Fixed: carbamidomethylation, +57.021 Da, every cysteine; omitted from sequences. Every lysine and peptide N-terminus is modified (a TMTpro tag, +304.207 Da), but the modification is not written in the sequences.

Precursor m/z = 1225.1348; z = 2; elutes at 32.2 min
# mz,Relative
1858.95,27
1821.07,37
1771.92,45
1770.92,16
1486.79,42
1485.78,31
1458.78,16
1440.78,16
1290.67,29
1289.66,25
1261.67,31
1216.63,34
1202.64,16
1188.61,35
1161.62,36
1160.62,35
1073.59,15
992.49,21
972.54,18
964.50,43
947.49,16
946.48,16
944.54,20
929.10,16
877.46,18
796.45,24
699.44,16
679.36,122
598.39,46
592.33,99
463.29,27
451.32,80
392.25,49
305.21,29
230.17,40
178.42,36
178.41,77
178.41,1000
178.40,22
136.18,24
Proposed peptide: none found

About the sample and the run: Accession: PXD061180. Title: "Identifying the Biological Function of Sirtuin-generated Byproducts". The sample was taken from Homo sapiens. The sample: strain: HCT116; material: cell lysate; extract: soluble fraction after 48-58 °C heat gradient; multiplexed treatments: water control, O-acetyl-ADP-ribose, ADP-ribose, nicotinamide, NAD, AMP (1 mM each). For digestion, trypsin was used. Acquired on Orbitrap Fusion Lumos with HCD.